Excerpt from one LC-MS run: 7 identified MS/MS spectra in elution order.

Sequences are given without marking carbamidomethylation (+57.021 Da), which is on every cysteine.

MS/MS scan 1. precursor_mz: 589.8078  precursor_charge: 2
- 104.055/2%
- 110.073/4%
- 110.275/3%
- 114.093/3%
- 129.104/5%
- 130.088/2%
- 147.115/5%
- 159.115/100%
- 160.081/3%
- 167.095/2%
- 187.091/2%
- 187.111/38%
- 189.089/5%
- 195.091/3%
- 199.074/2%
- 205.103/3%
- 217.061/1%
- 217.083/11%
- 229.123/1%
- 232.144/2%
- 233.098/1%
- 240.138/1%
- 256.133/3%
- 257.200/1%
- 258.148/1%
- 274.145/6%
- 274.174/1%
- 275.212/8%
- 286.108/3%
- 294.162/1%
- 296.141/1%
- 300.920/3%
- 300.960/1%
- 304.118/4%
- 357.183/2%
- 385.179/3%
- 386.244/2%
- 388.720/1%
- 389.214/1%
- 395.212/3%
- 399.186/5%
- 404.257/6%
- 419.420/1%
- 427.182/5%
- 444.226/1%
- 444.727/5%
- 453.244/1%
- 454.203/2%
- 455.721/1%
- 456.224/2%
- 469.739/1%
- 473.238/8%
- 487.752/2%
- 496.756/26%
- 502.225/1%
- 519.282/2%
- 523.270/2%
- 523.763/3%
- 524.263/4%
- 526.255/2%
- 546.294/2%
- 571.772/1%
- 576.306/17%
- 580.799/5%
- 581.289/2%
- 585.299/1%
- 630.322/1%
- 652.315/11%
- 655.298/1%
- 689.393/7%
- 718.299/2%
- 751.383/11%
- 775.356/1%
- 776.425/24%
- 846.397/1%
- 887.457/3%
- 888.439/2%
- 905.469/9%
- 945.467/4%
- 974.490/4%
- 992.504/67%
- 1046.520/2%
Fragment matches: 147.115 = y1 +K | 275.212 = y2 +K | 404.257 = y3 +E | 519.282 = y4 +D | 576.306 = y5 +G | 689.393 = y6 +L | 776.425 = y7 +S | 388.720 = y7(2+) | 905.469 = y8 +E | 453.244 = y8(2+) | 992.504 = y9 +S | 496.756 = y9(2+) | 546.294 = y10(2+) +V | 187.111 = b2 +SV | 274.145 = b3 +S | 775.356 = b8 | 129.104 = y1-H2O | 130.088 = y1-NH3 | 257.200 = y2-H2O | 386.244 = y3-H2O | 887.457 = y8-H2O | 888.439 = y8-NH3 | 444.727 = y8-NH3(2+) | 974.490 = y9-H2O | 487.752 = y9-H2O(2+) | 256.133 = b3-H2O | 385.179 = b4-H2O | 585.299 = b6-H2O | 159.115 = a2 | 580.799 = p-H2O(2+) | 581.289 = p-NH3(2+) | 240.138 = int. EK-H2O | 258.148 = int. EK | 286.108 = int. SES-H2O | 304.118 = int. SES
Sequence: SVSESLGDEKK
Assignment confidence: high

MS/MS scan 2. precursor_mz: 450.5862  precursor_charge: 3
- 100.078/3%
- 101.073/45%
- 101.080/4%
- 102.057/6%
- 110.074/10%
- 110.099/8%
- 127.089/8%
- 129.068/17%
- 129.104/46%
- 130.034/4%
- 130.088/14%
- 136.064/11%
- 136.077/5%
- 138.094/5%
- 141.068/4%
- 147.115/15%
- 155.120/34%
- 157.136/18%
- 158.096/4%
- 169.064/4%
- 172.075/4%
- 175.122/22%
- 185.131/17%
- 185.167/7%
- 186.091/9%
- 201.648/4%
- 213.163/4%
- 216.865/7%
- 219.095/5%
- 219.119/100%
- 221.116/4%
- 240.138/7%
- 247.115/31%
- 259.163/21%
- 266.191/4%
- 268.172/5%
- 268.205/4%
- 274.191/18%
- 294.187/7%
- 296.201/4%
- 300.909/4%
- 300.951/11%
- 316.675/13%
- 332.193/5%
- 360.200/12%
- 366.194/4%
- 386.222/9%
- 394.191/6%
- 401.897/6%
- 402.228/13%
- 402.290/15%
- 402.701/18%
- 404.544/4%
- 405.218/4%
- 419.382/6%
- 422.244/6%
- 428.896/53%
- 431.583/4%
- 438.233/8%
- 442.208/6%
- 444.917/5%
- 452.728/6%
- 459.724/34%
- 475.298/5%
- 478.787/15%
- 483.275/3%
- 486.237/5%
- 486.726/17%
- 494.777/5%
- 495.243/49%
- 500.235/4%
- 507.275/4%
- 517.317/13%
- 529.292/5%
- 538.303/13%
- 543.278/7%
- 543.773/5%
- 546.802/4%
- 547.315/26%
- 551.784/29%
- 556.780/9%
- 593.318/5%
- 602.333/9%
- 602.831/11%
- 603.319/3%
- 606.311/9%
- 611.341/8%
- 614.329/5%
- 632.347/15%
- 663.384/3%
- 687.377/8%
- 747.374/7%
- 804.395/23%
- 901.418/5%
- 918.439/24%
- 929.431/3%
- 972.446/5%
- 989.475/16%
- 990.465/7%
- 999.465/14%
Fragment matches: 147.115 = y1 +K | 138.094 = y2(2+) +Q | 475.298 = y4 +LS | 687.377 = y6 +PD | 422.244 = y7(2+) +R | 478.787 = y8(2+) +L | 547.315 = y9(2+) +H | 431.583 = y11(3+) +AQ | 129.068 = b2 +GA | 394.191 = b4 +QH | 507.275 = b5 +L | 663.384 = b6 +R | 332.193 = b6(2+) | 438.233 = b8(2+) +PD | 494.777 = b9(2+) +L | 129.104 = y1-H2O | 130.088 = y1-NH3 | 602.831 = y10-NH3(2+) | 529.292 = b10-H2O(2+) | 593.318 = b11-H2O(2+) | 101.073 = a2 | 366.194 = a4 | 444.917 = p-NH3(3+) | 110.074 = imm. H
Sequence: GAQHLRPDLSQK
Assignment confidence: high
Probable co-eluting peptide: M(ox)VIANGDDDKVR (3+), giving 175.122 = y1 | 247.115 = b2 | 274.191 = y2 | 360.200 = b3 | 402.290 = y3 | 517.317 = y4 | 632.347 = y5 | 747.374 = y6 | 804.395 = y7 | 918.439 = y8 | 989.475 = y9

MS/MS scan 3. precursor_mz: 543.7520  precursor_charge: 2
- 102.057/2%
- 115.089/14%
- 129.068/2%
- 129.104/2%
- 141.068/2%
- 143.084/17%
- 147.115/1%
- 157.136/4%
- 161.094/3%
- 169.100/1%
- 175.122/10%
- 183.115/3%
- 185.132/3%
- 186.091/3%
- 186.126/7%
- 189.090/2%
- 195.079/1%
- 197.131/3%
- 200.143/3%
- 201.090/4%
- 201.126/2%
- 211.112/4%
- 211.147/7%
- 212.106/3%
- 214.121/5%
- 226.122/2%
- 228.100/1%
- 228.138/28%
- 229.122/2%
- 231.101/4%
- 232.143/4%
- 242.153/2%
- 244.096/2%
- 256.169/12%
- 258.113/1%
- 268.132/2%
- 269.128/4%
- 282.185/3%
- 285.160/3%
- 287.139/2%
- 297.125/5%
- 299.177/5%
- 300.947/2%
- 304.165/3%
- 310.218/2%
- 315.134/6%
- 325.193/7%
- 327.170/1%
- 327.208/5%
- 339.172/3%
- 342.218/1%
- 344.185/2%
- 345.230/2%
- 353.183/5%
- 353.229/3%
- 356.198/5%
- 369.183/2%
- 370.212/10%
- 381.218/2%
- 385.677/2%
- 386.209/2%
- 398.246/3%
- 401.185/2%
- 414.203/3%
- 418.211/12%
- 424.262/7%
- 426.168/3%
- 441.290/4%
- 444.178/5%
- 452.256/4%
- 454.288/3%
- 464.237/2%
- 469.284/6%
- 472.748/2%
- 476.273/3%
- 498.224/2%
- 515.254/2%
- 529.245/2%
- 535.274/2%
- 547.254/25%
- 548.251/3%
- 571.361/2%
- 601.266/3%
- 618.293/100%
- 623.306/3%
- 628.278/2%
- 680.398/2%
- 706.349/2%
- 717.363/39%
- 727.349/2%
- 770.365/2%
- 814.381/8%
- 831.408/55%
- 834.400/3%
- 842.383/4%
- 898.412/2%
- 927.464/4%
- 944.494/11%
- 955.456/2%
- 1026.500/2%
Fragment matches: 175.122 = y1 +R | 232.143 = y2 +G | 345.230 = y3 +L | 476.273 = y4 +M | 623.306 = y5 +M(ox) | 385.677 = y6(2+) +M(ox) | 898.412 = y8 +GA | 189.090 = b2 +TS | 706.349 = y6-CH4SO | 228.100 = b3-H2O | 161.094 = a2
Sequence: TSGAM(ox)M(ox)MLGR
Assignment confidence: fairly high

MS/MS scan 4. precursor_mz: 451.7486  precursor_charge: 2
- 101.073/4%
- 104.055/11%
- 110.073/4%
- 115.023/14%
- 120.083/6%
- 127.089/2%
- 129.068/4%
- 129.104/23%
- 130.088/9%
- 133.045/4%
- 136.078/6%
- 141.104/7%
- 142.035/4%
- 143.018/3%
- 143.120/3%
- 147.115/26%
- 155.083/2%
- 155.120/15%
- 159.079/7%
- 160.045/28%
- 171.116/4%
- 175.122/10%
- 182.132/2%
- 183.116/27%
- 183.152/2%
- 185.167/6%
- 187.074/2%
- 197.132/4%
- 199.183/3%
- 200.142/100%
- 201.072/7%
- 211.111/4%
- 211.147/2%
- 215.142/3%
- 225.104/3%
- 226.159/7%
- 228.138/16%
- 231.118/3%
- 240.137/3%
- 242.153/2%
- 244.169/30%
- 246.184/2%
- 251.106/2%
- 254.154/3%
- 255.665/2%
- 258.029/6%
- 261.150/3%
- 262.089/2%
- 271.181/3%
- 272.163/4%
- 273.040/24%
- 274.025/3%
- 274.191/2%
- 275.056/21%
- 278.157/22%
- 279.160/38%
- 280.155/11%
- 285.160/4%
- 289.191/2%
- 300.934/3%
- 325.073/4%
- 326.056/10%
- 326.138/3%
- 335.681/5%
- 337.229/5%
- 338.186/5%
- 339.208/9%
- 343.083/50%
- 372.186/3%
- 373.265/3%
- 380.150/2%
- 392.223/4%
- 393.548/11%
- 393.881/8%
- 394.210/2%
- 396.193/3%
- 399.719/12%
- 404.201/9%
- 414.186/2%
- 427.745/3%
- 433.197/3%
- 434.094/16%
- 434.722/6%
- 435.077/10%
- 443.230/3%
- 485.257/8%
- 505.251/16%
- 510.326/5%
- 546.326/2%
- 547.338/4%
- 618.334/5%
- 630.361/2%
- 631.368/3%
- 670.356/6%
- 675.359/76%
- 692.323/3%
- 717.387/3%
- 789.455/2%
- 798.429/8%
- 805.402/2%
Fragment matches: 147.115 = y1 +K | 244.169 = y2 +P | 404.201 = y3 +C | 505.251 = y4 +T | 618.334 = y5 +I | 675.359 = y6 +G | 338.186 = y6(2+) | 228.138 = b2 +NI | 285.160 = b3 +G | 129.104 = y1-H2O | 130.088 = y1-NH3 | 226.159 = y2-H2O | 211.111 = b2-NH3 | 200.142 = a2 | 443.230 = p-NH3(2+) | 254.154 = int. GIT-H2O | 272.163 = int. GIT | 133.045 = imm. C(cam)
Sequence: NIGITCPK
Assignment confidence: high

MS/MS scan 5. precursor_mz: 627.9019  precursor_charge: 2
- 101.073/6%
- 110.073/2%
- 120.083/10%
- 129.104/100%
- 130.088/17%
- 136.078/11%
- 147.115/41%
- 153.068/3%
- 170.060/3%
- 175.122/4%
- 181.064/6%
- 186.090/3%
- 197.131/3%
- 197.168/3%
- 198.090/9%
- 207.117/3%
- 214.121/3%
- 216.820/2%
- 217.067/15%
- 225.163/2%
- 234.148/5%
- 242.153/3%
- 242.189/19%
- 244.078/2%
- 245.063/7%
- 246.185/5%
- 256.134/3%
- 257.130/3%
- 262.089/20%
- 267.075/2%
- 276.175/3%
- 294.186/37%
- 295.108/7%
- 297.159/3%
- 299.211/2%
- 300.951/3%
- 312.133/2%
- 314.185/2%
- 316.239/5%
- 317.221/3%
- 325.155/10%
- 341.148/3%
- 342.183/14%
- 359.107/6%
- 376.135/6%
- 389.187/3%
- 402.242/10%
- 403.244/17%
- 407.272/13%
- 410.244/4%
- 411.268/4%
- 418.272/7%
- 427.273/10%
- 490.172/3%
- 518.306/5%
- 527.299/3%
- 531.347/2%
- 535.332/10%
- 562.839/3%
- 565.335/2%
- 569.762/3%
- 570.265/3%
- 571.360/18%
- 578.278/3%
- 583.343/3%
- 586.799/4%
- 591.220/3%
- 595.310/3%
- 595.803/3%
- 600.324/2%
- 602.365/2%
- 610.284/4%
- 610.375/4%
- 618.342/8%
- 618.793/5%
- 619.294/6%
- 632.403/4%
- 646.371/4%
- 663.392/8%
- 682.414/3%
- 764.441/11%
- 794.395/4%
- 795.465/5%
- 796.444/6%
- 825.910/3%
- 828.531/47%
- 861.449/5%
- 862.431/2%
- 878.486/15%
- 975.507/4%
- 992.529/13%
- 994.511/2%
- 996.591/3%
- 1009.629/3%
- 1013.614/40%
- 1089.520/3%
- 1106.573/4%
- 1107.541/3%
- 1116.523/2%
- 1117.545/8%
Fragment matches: 147.115 = y1 +K | 246.185 = y2 +V | 317.221 = y3 +A | 418.272 = y4 +T | 632.403 = y6 +TI | 828.531 = y8 +PV | 1013.614 = y10 +GQ | 571.360 = y11(2+) +K | 242.189 = b2 +LK | 299.211 = b3 +G | 427.273 = b4 +Q | 129.104 = y1-H2O | 130.088 = y1-NH3 | 996.591 = y10-NH3 | 225.163 = b2-NH3 | 410.244 = b4-NH3 | 314.185 = int. KGQ | 411.268 = int. PVTI | 101.073 = imm. Q
Sequence: LKGQPVTITAVK
Assignment confidence: high
Probable co-eluting peptide: M(ox)NNNTQQLFK (2+), giving 262.089 = b2 | 294.186 = y2 | 376.135 = b3 | 407.272 = y3 | 535.332 = y4 | 663.392 = y5 | 764.441 = y6 | 878.486 = y7 | 992.529 = y8 | 1106.573 = y9

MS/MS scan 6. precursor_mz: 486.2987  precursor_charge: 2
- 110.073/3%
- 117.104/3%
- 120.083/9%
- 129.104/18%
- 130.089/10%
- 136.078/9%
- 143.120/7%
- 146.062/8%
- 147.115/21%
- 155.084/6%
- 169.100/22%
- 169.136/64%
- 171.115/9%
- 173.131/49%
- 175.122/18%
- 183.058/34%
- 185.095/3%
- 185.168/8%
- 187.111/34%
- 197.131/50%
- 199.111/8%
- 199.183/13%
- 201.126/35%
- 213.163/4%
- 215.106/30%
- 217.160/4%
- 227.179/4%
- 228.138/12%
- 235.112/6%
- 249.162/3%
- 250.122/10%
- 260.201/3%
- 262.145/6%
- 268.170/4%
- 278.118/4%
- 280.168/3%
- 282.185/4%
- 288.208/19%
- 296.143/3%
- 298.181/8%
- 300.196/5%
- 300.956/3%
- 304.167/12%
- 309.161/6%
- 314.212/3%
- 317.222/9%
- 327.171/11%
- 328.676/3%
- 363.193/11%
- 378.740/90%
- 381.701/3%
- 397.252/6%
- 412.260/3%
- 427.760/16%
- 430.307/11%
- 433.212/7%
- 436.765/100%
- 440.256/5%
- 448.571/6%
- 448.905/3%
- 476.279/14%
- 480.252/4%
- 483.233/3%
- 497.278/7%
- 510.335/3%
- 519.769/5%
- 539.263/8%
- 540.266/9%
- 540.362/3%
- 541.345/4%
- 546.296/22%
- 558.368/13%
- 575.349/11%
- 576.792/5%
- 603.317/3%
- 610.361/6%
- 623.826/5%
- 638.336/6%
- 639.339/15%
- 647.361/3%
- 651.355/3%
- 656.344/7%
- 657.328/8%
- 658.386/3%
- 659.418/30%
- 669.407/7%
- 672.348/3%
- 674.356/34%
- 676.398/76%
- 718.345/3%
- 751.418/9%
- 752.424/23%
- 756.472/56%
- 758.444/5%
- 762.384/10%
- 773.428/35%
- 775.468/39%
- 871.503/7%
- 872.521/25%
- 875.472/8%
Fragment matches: 147.115 = y1 +K | 262.145 = y2 +D | 363.193 = y3 +T | 476.279 = y4 +L | 575.349 = y5 +V | 676.398 = y6 +T | 775.468 = y7 +V | 872.521 = y8 +P | 436.765 = y8(2+) | 197.131 = b2 +VP | 397.252 = b4 +VT | 129.104 = y1-H2O | 130.089 = y1-NH3 | 658.386 = y6-H2O | 758.444 = y7-NH3 | 427.760 = y8-H2O(2+) | 169.136 = a2 | 280.168 = int. PVT-H2O | 298.181 = int. PVT | 314.212 = int. TVL | 510.335 = int. PVTVL
Sequence: VPVTVLTDK
Assignment confidence: high
Probable co-eluting peptide: SLVQLEER (2+), giving 175.122 = y1 | 201.126 = b2 | 300.196 = b3 | 304.167 = y2 | 433.212 = y3 | 541.345 = b5 | 546.296 = y4 | 674.356 = y5 | 773.428 = y6

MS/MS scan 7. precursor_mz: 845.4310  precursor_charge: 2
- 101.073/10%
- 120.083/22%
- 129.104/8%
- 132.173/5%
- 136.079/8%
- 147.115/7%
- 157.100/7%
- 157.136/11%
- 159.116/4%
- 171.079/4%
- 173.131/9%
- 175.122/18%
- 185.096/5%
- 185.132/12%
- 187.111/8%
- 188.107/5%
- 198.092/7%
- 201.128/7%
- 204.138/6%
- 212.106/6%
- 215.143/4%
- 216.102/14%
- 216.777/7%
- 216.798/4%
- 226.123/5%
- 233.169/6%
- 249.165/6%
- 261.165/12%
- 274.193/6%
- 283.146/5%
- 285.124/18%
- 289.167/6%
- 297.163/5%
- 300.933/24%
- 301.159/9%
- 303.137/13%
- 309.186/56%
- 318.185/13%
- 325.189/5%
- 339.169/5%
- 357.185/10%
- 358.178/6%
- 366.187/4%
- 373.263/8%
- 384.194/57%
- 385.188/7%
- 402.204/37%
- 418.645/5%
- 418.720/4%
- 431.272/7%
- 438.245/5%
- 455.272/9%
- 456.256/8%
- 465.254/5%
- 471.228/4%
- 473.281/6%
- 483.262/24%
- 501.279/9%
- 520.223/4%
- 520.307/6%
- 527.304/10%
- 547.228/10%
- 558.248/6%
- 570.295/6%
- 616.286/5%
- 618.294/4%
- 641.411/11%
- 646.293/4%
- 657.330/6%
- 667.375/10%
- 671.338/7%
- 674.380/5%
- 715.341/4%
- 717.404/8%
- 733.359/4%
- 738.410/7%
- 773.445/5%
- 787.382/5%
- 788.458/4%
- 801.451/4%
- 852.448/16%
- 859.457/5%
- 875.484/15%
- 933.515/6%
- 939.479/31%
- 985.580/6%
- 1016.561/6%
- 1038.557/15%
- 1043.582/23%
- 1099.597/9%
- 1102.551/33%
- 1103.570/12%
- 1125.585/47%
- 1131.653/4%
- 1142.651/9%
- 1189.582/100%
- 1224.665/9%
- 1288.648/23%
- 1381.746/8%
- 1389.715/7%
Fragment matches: 175.122 = y1 +R | 274.193 = y2 +V | 373.263 = y3 +V | 520.307 = y4 +M(ox) | 667.375 = y5 +F | 738.410 = y6 +A | 852.448 = y7 +N | 939.479 = y8 +S | 1102.551 = y9 +Y | 1189.582 = y10 +S | 1288.648 = y11 +V | 1389.715 = y12 +T | 187.111 = b2 +VS | 301.159 = b3 +N | 402.204 = b4 +T | 501.279 = b5 +V | 788.458 = y7-CH4SO | 875.484 = y8-CH4SO | 1038.557 = y9-CH4SO | 1125.585 = y10-CH4SO | 787.382 = y14-NH3(2+) | 283.146 = b3-H2O | 384.194 = b4-H2O | 483.262 = b5-H2O | 570.295 = b6-H2O | 733.359 = b7-H2O | 159.116 = a2 | 473.281 = a5 | 285.124 = int. SNT-H2O | 303.137 = int. SNT | 120.083 = imm. F | 136.079 = imm. Y
Sequence: VSNTVSYSNAFM(ox)VVR
Assignment confidence: high

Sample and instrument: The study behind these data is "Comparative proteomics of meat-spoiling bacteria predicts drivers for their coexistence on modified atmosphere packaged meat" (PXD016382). Sample details: material: bacterial cells; medium: meat simulation medium; time: exponential growth phase. The peptides come from proteins digested with trypsin. Data were collected with HCD fragmentation on Q Exactive HF-X.